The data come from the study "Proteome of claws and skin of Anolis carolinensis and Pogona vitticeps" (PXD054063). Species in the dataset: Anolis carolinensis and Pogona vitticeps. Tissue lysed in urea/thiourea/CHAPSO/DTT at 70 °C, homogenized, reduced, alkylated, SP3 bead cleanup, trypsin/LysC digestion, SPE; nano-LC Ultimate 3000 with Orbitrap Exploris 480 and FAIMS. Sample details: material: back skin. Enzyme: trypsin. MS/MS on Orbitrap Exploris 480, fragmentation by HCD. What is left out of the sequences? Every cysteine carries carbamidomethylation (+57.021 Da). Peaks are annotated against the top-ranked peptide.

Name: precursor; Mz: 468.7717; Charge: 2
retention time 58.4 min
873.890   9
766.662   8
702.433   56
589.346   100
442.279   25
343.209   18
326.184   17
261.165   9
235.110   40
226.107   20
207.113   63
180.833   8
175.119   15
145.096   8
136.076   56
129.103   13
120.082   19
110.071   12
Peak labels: y_1 at 175.119 | y_3 at 343.209 | y_4 at 442.279 | y_5 at 589.346 | y_6 at 702.433 | b_2 at 235.110 | y_3-NH3 at 326.184 | a_2 at 207.113 | immonium F at 120.082 | immonium Y at 136.076
Potential peptides:
* AYIFVPAR [99%]
PTMs: none | Share of listed intensity explained: 83% | Backbone bonds with an ion: 5 of 7 | Species: Pogona vitticeps